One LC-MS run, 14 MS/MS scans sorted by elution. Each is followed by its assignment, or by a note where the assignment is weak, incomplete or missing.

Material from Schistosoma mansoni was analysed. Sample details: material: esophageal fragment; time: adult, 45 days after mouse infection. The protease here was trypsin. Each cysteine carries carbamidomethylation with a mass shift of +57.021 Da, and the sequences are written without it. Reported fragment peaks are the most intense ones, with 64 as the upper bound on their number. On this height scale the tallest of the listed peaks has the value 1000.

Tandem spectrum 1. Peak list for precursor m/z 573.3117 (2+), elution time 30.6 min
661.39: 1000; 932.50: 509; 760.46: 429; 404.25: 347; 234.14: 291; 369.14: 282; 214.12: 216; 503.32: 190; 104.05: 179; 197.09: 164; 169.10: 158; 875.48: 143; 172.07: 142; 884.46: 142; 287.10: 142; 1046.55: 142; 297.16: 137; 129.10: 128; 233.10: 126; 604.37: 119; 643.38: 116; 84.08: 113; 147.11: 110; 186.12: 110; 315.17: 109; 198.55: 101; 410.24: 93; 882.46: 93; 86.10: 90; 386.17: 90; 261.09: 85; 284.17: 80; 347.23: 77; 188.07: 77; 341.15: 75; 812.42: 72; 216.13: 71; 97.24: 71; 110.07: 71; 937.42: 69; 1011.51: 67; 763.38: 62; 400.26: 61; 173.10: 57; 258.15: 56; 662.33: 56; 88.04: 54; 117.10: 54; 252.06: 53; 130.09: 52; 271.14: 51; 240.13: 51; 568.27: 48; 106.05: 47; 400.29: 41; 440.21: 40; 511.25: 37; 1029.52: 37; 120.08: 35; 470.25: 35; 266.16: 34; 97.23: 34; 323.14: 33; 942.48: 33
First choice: VNGDVGTVGISK (99%)
Mass error: +0.0 ppm; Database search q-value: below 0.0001; Source protein: Glycine cleavage system H protein (A0A3Q0KRX6); Species: Schistosoma mansoni; Stretches of unproven order: none
Fragment assignments: {"imm. K-NH3": 84.08, "imm. L/I": 86.10, "imm. D": 88.04, "y1-H2O+": 129.10, "y1-NH3+": 130.09, "y1+": 147.11, "internal NG": 172.07, "a2+": 186.12, "b2-NH3+": 197.09, "b2+": 214.12, "y2-H2O+": 216.13, "y2+": 234.14, "internal VGT-H2O": 240.13, "internal VGT": 258.15, "b3+": 271.14, "internal NGD": 287.10, "internal GTVG": 315.17, "y3+": 347.23, "b4-NH3+": 369.14, "b4+": 386.17, "y4+": 404.25, "y5+": 503.32, "y6+": 604.37, "y7-H2O+": 643.38, "y7+": 661.39, "y8+": 760.46, "y9+": 875.48, "y10+": 932.50, "y11-NH3+": 1029.52, "y11+": 1046.55}

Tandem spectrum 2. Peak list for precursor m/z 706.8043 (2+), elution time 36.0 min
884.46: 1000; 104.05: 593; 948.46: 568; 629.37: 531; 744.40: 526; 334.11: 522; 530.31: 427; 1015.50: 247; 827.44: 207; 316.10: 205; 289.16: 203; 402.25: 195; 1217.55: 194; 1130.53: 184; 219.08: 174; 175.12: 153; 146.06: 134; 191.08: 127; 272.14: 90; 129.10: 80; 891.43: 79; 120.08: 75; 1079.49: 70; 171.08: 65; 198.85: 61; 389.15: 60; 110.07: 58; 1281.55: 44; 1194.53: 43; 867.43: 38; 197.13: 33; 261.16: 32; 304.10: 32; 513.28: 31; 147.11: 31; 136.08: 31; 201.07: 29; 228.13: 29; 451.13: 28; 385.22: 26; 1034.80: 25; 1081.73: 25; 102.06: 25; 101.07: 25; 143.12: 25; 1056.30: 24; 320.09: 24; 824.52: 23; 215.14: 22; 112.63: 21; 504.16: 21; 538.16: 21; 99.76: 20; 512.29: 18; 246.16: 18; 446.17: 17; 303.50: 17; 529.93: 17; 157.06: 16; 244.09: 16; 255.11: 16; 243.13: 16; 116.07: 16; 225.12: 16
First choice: MSDMGM[+15.9949]DVQINR (99%)
Mass error: +3.3 ppm; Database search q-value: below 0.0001; Stretches of unproven order: none
Fragment assignments: {"imm. Q": 101.07, "imm. M": 104.05, "y1+": 175.12, "a2+": 191.08, "b2-H2O+": 201.07, "b2+": 219.08, "internal VQ": 228.13, "y2-NH3+": 272.14, "y2+": 289.16, "internal DMG": 304.10, "b3-H2O+": 316.10, "internal GM[+15.9949]D": 320.09, "b3+": 334.11, "y3-NH3+": 385.22, "y3+": 402.25, "internal DMGM[+15.9949]": 451.13, "b5-H2O+": 504.16, "y4-H2O+": 512.29, "y4-NH3+": 513.28, "y4+": 530.31, "y5+": 629.37, "y6+": 744.40, "y7-CH4SO+": 827.44, "y8-CH4SO+": 884.46, "y7+": 891.43, "y8+": 948.46, "y9-CH4SO+": 1015.50, "y9+": 1079.49, "y10-CH4SO+": 1130.53, "y10+": 1194.53, "y11-CH4SO+": 1217.55, "y11+": 1281.55}

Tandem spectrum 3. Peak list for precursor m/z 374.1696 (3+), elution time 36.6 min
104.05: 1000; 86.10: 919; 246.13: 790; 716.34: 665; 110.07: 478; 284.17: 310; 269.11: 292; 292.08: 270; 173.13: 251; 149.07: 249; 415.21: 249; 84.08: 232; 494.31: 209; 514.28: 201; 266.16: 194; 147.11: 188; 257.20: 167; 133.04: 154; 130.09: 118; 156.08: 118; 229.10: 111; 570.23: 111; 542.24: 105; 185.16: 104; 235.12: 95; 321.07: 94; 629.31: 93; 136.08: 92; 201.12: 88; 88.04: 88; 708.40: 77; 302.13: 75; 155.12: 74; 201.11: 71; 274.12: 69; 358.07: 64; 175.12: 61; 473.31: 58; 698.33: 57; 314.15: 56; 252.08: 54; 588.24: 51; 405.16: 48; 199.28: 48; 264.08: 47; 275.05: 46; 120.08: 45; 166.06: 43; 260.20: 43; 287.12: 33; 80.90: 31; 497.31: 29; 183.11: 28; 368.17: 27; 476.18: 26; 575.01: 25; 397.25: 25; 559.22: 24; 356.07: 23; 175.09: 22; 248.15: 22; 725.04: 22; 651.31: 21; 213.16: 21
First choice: MCISDVMHK (99%)
Mass error: -0.5 ppm; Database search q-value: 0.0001; Stretches of unproven order: M1-C2
Fragment assignments: {"imm. K-NH3": 84.08, "imm. L/I": 86.10, "imm. D": 88.04, "imm. M": 104.05, "imm. H": 110.07, "y1-NH3+": 130.09, "imm. C(cam)": 133.04, "y1+": 147.11, "internal IS-CO": 173.13, "internal IS-H2O": 183.11, "internal IS": 201.12, "internal CI-CO": 246.13, "a2+": 264.08, "y2-H2O+": 266.16, "internal MH": 269.11, "internal CI": 274.12, "y2+": 284.17, "b2+": 292.08, "internal SDV": 302.13, "internal VMH": 368.17, "b3+": 405.16, "y3+": 415.21, "internal CISD": 476.18, "y4+": 514.28, "y5+": 629.31, "y6-H2O+": 698.33, "y6+": 716.34}

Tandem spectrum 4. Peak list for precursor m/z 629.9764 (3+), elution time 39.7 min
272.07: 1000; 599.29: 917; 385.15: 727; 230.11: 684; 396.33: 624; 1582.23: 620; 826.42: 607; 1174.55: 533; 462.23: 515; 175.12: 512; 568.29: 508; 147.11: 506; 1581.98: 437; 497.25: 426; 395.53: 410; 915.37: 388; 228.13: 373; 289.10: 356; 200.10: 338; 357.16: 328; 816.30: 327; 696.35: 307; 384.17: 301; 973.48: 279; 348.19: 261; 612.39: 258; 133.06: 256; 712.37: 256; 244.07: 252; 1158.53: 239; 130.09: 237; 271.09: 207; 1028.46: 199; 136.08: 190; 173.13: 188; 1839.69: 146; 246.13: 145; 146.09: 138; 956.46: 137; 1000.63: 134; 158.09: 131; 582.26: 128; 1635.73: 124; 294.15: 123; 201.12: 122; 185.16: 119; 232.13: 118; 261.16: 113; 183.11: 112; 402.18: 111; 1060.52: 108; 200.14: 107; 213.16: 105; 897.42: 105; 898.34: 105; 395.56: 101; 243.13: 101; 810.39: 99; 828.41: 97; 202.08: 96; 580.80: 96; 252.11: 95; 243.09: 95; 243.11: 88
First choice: QCILAQNSFNLHNSNK (99%)
Mass error: +0.9 ppm; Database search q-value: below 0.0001; Source protein: Sec31-related protein (A0A3Q0KVF0); Species: Schistosoma mansoni; Stretches of unproven order: Q1-C2, L4-Q6
Fragment assignments: {"y1-NH3+": 130.09, "y1+": 147.11, "internal AQ": 200.10, "internal NL-CO": 200.14, "internal NS": 202.08, "internal NL": 228.13, "internal QN": 243.11, "internal HN": 252.11, "y2+": 261.16, "b2-H2O+": 271.09, "b2-NH3+": 272.07, "b2+": 289.10, "y3+": 348.19, "b3-H2O+": 384.17, "b3-NH3+": 385.15, "b3+": 402.18, "y4+": 462.23, "b4-H2O+": 497.25, "b5-H2O+": 568.29, "y5-NH3+": 582.26, "y5+": 599.29, "b6-H2O+": 696.35, "y6+": 712.37, "b7-H2O+": 810.39, "y7+": 826.42, "b8-H2O+": 897.42, "y8-NH3+": 956.46, "y8+": 973.48, "y9+": 1060.52, "b10-H2O+": 1158.53, "y10+": 1174.55}

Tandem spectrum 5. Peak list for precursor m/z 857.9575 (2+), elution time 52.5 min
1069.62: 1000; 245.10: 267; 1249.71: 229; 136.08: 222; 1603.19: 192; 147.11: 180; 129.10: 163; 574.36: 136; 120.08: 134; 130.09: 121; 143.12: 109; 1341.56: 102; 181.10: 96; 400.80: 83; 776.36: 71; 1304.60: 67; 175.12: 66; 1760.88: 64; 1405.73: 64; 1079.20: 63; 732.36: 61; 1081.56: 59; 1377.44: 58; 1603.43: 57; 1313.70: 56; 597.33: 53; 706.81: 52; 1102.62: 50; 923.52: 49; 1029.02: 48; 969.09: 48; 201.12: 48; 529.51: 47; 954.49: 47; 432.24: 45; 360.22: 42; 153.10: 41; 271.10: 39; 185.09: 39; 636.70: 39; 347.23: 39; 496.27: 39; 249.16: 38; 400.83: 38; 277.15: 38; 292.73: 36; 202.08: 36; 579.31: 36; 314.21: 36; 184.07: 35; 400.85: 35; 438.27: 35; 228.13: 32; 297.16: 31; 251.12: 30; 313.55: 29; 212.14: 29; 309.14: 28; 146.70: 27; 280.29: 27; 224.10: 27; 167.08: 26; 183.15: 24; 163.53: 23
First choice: GSIGSPM[+15.9949]PGELVTINVK (90%)
Mass error: +1.9 ppm; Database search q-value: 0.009; Stretches of unproven order: G1-S5, P6-M7, P8-V12, T13-I14, N15-V16
Fragment assignments: {"y1-H2O+": 129.10, "y1-NH3+": 130.09, "y1+": 147.11, "b4-H2O+": 297.16, "internal LVT": 314.21, "y3+": 360.22, "y5+": 574.36, "internal PGELVT": 597.33, "y10+": 1069.62, "y12-CH4SO+": 1249.71, "y12+": 1313.70, "b15-CH4SO+": 1405.73}

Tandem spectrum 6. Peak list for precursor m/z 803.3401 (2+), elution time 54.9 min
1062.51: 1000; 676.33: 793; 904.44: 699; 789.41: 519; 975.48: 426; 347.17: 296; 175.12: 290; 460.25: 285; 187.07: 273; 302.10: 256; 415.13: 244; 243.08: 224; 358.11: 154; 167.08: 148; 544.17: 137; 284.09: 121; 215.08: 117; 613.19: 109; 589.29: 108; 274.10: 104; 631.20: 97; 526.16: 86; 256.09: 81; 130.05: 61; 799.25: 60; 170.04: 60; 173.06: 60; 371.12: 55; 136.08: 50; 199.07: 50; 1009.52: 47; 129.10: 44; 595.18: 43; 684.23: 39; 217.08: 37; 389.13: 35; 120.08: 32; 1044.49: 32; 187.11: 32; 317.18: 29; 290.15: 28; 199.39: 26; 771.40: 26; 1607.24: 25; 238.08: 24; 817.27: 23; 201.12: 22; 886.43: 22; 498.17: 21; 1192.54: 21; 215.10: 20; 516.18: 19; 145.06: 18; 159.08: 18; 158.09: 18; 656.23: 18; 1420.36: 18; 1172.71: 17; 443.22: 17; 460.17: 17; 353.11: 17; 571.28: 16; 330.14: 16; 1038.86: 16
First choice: [-17.0265]-QMDGESADISEIGDR (99%)
Mass error: +2.0 ppm; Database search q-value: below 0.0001; Stretches of unproven order: Q1-M2
Fragment assignments: {"internal DG-CO": 145.06, "y1-NH3+": 158.09, "internal SA": 159.08, "internal DG": 173.06, "y1+": 175.12, "internal GE": 187.07, "internal ES-H2O": 199.07, "internal IS": 201.12, "a2+": 215.08, "internal ES": 217.08, "b2+": 243.08, "internal GES-H2O": 256.09, "internal GES": 274.10, "internal DGE-H2O": 284.09, "y2+": 290.15, "internal DGE": 302.10, "y3-NH3+": 330.14, "y3+": 347.17, "b3+": 358.11, "internal DGES": 389.13, "b4+": 415.13, "y4-NH3+": 443.22, "y4+": 460.25, "a5+": 516.18, "b5-H2O+": 526.16, "b5+": 544.17, "y5-H2O+": 571.28, "y5+": 589.29, "b6-H2O+": 613.19, "b6+": 631.20, "y6+": 676.33, "b7-H2O+": 684.23, "y7-H2O+": 771.40, "y7+": 789.41, "b8-H2O+": 799.25, "b8+": 817.27, "y8-H2O+": 886.43, "y8+": 904.44, "y9+": 975.48, "y10-H2O+": 1044.49, "y10+": 1062.51}

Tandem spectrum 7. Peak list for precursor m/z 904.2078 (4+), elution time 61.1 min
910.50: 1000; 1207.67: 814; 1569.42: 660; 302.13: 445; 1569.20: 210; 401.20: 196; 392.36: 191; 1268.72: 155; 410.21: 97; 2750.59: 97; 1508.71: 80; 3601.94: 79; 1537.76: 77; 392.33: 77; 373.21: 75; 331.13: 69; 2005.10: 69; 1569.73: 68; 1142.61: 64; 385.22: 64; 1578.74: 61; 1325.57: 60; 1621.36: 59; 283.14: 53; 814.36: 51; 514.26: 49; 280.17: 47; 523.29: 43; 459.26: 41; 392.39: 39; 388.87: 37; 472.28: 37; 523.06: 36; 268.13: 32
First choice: TAEVVATGEDDHINPSILDVNDTPSIPSVIEHTK (60%)
Fragment assignments: {"b3+": 302.13, "internal NDT": 331.13, "a4+": 373.21, "y3+": 385.22, "b4+": 401.20, "y4+": 514.26, "y8+": 910.50, "y11+": 1207.67}

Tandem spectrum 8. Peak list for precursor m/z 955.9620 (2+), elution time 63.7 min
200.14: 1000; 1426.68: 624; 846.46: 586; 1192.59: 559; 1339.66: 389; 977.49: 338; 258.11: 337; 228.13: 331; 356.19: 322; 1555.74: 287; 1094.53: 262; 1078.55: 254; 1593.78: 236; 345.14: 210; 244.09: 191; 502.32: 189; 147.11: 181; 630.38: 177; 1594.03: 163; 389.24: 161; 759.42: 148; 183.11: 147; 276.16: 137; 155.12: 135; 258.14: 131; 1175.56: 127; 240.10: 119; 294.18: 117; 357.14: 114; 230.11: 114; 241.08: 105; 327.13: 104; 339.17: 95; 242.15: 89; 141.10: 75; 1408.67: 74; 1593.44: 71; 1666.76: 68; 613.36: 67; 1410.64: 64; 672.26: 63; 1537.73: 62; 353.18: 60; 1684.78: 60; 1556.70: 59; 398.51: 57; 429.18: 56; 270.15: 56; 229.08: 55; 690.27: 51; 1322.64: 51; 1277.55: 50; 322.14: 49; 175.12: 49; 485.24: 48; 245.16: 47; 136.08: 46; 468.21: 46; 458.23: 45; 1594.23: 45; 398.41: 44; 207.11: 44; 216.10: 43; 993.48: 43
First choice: NIQESFNTMSEQLLEK (99%)
Mass error: +0.2 ppm; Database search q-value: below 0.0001; Source protein: HAMP domain-containing protein (A0A5K4F9F2); Species: Schistosoma mansoni; Stretches of unproven order: N1-I2
Fragment assignments: {"y1+": 147.11, "a2+": 200.14, "internal NT": 216.10, "b2+": 228.13, "internal QE-CO": 230.11, "internal QE-H2O": 240.10, "internal IQ": 242.15, "internal QE": 258.11, "y2-H2O+": 258.14, "y2+": 276.16, "internal QES-H2O": 327.13, "b3-NH3+": 339.17, "internal QES": 345.14, "b3+": 356.19, "y3+": 389.24, "internal IQES": 458.23, "b4-NH3+": 468.21, "b4+": 485.24, "y4+": 502.32, "y5-NH3+": 613.36, "y5+": 630.38, "y6+": 759.42, "y7+": 846.46, "y8+": 977.49, "y9+": 1078.55, "y10-NH3+": 1175.56, "y10+": 1192.59, "y11-NH3+": 1322.64, "y11+": 1339.66, "y12-H2O+": 1408.67, "y12+": 1426.68, "y13-H2O+": 1537.73, "y13+": 1555.74, "y14-NH3+": 1666.76}

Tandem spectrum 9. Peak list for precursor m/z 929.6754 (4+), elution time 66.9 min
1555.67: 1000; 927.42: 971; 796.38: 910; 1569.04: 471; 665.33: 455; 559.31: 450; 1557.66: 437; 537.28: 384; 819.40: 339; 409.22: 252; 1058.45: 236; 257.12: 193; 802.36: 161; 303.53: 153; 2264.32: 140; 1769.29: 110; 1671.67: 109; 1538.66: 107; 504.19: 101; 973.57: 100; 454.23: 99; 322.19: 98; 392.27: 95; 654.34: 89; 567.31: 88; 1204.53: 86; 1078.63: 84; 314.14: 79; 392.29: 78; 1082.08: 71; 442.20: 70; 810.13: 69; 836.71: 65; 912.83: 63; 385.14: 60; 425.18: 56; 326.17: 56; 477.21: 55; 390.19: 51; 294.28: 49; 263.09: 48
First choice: AESTDINAVQQGQPLDQIHDPGDDLMMMQQSFR (90%)
Mass error: +0.3 ppm; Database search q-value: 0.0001; Stretches of unproven order: A1-D5, I6-A8, V9-D20, P21-L25, F32-R33
Fragment assignments: {"internal QQ": 257.12, "internal MM": 263.09, "internal QQG": 314.14, "y2+": 322.19, "internal PLD": 326.17, "internal DPGD": 385.14, "y3+": 409.22, "internal QQGQ": 442.20, "internal QPLD": 454.23, "b5+": 504.19, "y4+": 537.28, "internal PLDQI": 567.31, "y5+": 665.33, "y6+": 796.38, "b8+": 802.36, "y7+": 927.42, "y8+": 1058.45, "y13+": 1555.67}

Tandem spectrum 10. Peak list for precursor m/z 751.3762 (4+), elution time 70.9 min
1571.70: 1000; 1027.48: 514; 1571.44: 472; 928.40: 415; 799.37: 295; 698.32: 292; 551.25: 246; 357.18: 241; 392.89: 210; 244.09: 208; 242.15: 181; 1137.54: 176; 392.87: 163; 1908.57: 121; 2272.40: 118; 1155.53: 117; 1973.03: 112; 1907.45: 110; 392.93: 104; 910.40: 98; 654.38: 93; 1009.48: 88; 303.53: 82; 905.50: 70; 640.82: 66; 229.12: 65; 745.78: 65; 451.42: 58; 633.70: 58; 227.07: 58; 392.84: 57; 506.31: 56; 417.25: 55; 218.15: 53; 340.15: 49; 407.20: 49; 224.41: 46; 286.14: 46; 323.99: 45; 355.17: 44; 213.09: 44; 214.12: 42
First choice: IKESHGDIEGAAAVLQDLQVETFGSMEK (90%)
Mass error: +1.8 ppm; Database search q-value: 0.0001; Source protein: Proteasome regulatory subunit-related (G4LX66); Species: Schistosoma mansoni; Stretches of unproven order: I1-E9, G10-A11, A12-L18, G24-S25, M26-K28
Fragment assignments: {"internal AAA": 214.12, "internal AAV": 242.15, "internal GDI": 286.14, "internal LQD": 357.18, "y3+": 407.20, "y5+": 551.25, "y6+": 698.32, "y7+": 799.37, "y8-H2O+": 910.40, "y8+": 928.40, "b9+": 1009.48, "y9+": 1027.48, "b11+": 1137.54, "y10+": 1155.53}

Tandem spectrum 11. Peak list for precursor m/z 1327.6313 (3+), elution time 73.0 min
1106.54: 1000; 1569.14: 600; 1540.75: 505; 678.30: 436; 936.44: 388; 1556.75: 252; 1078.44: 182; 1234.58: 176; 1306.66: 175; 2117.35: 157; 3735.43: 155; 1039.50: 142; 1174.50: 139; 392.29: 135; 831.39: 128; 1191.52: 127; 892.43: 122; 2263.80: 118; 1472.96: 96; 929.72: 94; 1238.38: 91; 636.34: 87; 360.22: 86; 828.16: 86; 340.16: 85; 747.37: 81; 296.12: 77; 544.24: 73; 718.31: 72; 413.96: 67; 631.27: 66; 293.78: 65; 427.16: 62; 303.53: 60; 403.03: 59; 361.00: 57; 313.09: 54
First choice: SGNADVYENQIPGGQYTNLQFQSYSLGLGDQFENVK (90%)
Mass error: +5.5 ppm; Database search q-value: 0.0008; Stretches of unproven order: S1-V6, Y7-Q10, P12-Q22, S23-Y24, S25-L26, G27-L28, G29-Q31, F32-E33, N34-K36
Fragment assignments: {"internal PGGQ": 340.16, "y3+": 360.22, "b5-H2O+": 427.16, "b6+": 544.24, "y5+": 636.34, "y6-NH3+": 747.37, "y8+": 936.44, "b10+": 1078.44, "y10+": 1106.54, "b11-NH3+": 1174.50, "b11+": 1191.52, "y12+": 1306.66, "y14+": 1556.75}

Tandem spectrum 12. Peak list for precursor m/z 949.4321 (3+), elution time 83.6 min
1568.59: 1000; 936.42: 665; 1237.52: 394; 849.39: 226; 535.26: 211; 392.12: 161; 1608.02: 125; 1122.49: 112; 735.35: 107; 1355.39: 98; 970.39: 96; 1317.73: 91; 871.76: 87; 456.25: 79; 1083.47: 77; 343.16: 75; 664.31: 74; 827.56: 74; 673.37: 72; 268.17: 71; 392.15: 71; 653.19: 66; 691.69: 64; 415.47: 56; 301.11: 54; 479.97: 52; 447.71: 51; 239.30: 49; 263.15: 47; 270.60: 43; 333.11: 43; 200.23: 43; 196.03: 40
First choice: IGPYCYSELLNDAIDWSNAESICR (90%)
Mass error: +2.0 ppm; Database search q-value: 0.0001; Stretches of unproven order: I1-P3, Y4-E8, L10-I14, S21-R24
Fragment assignments: {"b3+": 268.17, "internal NDA": 301.11, "internal LND": 343.16, "internal LLND": 456.25, "y4+": 535.26, "y5+": 664.31, "y6+": 735.35, "y7+": 849.39, "y8+": 936.42, "b8+": 970.39, "b9+": 1083.47, "y9+": 1122.49, "y10+": 1237.52}

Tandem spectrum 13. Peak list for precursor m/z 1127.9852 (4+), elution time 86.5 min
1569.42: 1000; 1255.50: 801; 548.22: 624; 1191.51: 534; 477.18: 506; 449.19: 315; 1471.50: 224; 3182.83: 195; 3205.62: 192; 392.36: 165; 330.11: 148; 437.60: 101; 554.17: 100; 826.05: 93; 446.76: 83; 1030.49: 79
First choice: [-17.0265]-QSMFALEPVDDFDLDHWGNFEPIHSLDDPSTMM[+15.9949]EQMER (25%); or [-17.0265]-QSMFALEPVDDFDLDHWGNFEPIHSLDDPSTM[+15.9949]MEQMER (25%); or [-17.0265]-QSMFALEPVDDFDLDHWGNFEPIHSLDDPSTMMEQM[+15.9949]ER (10%)
The fragments leave the site open.
Fragment assignments (first sequence): {"b3+": 330.11, "a4+": 449.19, "b4+": 477.18, "b5+": 548.22, "y10-CH4SO+": 1191.51, "y10+": 1255.50}

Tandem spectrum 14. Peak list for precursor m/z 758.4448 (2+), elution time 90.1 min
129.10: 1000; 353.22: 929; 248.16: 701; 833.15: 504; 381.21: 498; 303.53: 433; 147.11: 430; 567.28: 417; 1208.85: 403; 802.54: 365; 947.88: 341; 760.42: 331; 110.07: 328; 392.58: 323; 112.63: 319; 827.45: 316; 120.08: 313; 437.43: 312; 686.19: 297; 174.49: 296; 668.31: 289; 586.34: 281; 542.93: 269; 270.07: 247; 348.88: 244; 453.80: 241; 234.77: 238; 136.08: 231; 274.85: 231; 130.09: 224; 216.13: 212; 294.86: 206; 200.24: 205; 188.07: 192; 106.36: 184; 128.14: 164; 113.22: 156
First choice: [-17.0265]-QVGLADFLSKLITK (90%)
Mass error: +2.8 ppm; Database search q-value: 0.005; Source protein: T-complex protein 1 subunit theta (G4VPS5); Species: Schistosoma mansoni; Stretches of unproven order: Q1-L4, A5-D6, L8-I12
Fragment assignments: {"imm. F": 120.08, "y1-H2O+": 129.10, "y1-NH3+": 130.09, "y1+": 147.11, "y2+": 248.16, "a4+": 353.22, "b4+": 381.21, "b6+": 567.28, "y7+": 802.54}